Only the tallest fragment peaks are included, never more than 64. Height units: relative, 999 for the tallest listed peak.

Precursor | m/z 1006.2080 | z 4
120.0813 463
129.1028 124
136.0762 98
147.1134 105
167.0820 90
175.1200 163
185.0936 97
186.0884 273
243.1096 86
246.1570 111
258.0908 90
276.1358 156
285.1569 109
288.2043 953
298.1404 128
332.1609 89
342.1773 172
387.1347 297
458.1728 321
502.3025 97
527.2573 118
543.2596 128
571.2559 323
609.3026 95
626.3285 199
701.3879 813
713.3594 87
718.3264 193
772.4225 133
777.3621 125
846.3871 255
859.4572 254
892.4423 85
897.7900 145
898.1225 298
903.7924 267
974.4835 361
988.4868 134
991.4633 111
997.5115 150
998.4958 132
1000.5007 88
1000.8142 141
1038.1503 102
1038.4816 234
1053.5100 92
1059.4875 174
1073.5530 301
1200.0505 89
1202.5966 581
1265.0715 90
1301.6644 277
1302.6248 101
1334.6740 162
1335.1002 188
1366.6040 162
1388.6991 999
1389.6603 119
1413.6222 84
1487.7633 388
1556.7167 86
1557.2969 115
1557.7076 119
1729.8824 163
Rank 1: C[Carbamidomethyl]PEALFQPSFLGM[Oxidation]ESC[Carbamidomethyl]GIHETTFNSIM[Oxidation]KC[Carbamidomethyl]DVDIR (high)
Modified residues: carbamidomethylation on C1, oxidation on M13, carbamidomethylation on C16, oxidation on M27 and carbamidomethylation on C29
Elemental formula: C171H265N45O57S5
Bonds covered: 13 of 33
Measured neutral mass: 4020.803 Da
Explained peaks:
y2	288.2043
Imm-F	120.0813
b5	571.2559
b4	458.1728
b3	387.1347
b7	846.3871
b6	718.3264
y27+++	1059.4875
y1	175.1200
y23++	1366.6040
y8-CH4SO	988.4868
PEA internal	298.1404
a5	543.2596
y6	777.3621
y16++	991.4633
y4	502.3025
b2	258.0908
PSF internal	332.1609
y20++	1200.0505

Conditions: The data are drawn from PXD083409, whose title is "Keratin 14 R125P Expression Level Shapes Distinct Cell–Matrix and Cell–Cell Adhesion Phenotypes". The sample was obtained from Homo sapiens. Sample conditions: material: integrin adhesion complexes from keratinocytes; time: 72 h culture; extract: DTBP-crosslinked integrin adhesion complex isolation, in-gel trypsin digestion. The sample was digested using trypsin. Instrument for these spectra: Q Exactive HF.